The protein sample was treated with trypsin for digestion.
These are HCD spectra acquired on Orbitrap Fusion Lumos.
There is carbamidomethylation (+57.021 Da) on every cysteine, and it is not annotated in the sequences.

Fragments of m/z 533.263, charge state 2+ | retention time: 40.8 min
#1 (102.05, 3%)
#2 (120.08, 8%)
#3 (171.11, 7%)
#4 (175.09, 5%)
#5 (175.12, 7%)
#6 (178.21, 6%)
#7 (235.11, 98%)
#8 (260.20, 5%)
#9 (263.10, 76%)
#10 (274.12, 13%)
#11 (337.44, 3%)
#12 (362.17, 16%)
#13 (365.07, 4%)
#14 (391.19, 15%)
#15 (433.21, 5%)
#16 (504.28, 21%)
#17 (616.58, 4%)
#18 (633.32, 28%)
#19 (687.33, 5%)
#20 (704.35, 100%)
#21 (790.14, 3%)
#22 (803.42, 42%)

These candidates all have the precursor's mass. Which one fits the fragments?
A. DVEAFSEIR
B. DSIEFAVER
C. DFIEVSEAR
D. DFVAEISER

Selected: D, DFVAEISER.

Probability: 0.99
Ions assigned: 704.35 y6, 235.11 a2, 263.10 b2, 803.42 y7, 633.32 y5, 504.28 y4, 362.17 b3, 391.19 y3, 120.08 imm(F), 175.12 y1, 171.11 internal VA, 433.21 b4, 687.33 y6-NH3, 102.05 imm(E)